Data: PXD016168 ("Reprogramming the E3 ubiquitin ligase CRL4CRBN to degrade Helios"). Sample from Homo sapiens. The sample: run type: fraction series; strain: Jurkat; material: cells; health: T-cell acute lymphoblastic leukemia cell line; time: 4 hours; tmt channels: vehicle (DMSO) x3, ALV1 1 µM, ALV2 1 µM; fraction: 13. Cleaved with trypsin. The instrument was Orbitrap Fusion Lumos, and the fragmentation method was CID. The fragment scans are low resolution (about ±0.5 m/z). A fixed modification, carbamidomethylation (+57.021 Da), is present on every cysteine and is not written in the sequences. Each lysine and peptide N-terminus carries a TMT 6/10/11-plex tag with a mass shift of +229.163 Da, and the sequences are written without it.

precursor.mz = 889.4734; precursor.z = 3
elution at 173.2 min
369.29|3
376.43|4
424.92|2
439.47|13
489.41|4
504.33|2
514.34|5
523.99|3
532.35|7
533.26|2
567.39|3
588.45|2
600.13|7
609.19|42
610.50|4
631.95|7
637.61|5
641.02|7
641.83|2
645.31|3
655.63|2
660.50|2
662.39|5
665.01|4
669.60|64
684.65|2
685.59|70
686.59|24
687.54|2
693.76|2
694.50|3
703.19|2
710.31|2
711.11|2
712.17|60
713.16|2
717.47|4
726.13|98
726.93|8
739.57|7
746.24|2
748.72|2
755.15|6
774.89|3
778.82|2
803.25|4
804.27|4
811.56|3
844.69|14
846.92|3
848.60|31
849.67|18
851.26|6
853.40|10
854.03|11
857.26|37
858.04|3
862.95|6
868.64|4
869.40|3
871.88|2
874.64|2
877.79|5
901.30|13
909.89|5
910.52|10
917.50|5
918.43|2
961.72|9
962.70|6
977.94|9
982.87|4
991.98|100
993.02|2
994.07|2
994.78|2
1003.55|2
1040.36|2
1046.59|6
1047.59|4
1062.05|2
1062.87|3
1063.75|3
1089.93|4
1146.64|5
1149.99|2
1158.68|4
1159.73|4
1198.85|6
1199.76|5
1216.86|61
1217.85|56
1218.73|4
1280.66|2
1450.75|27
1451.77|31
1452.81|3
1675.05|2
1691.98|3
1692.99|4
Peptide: CHNYLESM[Oxidation]GLPGTLYPVIK
Chance of being right: 99%
Next best: none in contention
Modified residues: oxidation on M8; Calculated monoisotopic mass: 2665.4014 Da; Species: Homo sapiens; Stretches of unproven order: C1-L5, P11-G12
Interpreted peaks: 376.43 -> y1; 489.41 -> y2; 567.39 -> b7^2+; 588.45 -> y3; 609.19 -> y9^2+; 669.60 -> b9^2+; 685.59 -> y4; 686.59 -> y4 M+1; 726.13 -> b10^2+; 844.69 -> b13-H2O^2+; 848.60 -> y5; 849.67 -> y5 M+1; 853.40 -> b13^2+; 901.30 -> b14-H2O^2+; 917.50 -> b5; 918.43 -> b5 M+1; 961.72 -> y6; 962.70 -> y6 M+1; 1046.59 -> b6; 1047.59 -> b6 M+1; 1062.87 -> y7; 1198.85 -> y9-H2O; 1216.86 -> y9; 1217.85 -> y9 M+1; 1280.66 -> b8; 1450.75 -> b10